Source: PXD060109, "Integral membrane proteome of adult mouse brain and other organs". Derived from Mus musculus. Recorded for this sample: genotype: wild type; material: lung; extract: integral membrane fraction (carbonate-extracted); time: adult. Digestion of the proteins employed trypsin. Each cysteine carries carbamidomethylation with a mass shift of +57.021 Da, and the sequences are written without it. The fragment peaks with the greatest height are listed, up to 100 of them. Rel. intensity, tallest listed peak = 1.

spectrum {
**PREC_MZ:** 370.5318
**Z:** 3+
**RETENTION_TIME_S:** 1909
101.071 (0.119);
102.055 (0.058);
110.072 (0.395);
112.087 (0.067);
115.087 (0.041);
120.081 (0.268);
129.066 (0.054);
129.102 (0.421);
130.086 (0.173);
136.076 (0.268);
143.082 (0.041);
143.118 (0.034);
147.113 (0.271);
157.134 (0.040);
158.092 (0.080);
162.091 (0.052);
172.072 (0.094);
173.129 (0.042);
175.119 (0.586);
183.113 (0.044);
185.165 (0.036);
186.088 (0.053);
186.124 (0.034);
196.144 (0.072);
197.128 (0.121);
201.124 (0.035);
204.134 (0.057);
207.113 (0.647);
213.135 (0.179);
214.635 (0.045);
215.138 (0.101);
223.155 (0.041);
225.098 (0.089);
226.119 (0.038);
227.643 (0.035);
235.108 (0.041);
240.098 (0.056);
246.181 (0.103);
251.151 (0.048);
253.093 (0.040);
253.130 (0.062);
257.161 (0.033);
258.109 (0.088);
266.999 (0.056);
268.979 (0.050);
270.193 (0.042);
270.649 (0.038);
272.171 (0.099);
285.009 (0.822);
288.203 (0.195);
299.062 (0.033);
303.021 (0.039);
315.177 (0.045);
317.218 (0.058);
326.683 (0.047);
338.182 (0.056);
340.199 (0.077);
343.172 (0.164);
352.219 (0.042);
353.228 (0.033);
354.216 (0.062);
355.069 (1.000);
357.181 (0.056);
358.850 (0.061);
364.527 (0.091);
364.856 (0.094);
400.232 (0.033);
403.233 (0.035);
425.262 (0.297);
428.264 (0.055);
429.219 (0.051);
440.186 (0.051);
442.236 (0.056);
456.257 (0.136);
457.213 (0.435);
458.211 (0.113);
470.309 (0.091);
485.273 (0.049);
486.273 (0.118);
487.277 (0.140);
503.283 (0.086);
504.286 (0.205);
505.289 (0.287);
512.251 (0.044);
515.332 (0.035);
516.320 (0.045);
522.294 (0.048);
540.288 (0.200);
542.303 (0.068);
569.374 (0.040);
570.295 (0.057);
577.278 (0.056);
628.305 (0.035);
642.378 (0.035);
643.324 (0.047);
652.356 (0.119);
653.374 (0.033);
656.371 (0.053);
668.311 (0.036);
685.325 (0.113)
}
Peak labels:
175.119 y1+
457.213 b4+
110.072 imm. H
425.262 y3+
540.288 y4+
288.203 y2+
213.135 y3++
343.172 b3+
685.325 b6+
364.856 prec-NH3+++
364.527 prec-H2O+++
158.092 y1-NH3+
542.303 a5+
112.087 imm. R-NH3
102.055 imm. E
570.295 b5+
429.219 a4+
440.186 b4-NH3+
315.177 a3+
270.193 y2-H2O+
270.649 y4++
653.374 y5+
First choice: RGENLDHLR (99%)
Neutral mass: 1108.574 Da; Residues the ladder does not order: R1-E3